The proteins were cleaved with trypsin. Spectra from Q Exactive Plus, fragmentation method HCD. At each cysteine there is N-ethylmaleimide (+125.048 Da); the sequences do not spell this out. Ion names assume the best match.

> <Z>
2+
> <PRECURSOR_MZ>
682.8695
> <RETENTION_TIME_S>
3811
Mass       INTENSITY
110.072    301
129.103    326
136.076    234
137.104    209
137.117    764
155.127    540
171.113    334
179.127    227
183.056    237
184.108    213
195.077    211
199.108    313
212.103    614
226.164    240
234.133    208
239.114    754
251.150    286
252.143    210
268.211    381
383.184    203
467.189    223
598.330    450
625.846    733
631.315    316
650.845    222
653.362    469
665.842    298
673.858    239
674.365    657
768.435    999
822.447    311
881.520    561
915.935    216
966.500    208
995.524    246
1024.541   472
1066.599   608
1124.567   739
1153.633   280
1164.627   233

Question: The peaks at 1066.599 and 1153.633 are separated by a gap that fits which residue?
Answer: Gap: 87.034 | Match: serine (S) | Residue mass: 87.032

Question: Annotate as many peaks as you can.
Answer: 768.435 (y7), 137.117 (y1-H2O), 625.846 (y12^2+), 212.103 (b2), 1066.599 (y10), 881.520 (y8), 155.127 (y1), 598.330 (y5), 268.211 (y2), 171.113 (internal LG), 1153.633 (y11), 673.858 (precursor-H2O^2+), 467.189 (b5-NH3), 184.108 (a2), 195.077 (b2-NH3)

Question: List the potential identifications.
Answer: NPSGQLGLSQDIK[+8.0142]
Match confidence: confident, 99%

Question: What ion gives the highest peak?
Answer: The annotation at m/z 768.435 is y7, which stands for the last 7 residues (GLSQDIK), charge 1+.

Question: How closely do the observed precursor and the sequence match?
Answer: The theoretical m/z is 682.8666, which gives an error of +4.2 ppm.

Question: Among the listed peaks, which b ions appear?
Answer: b2.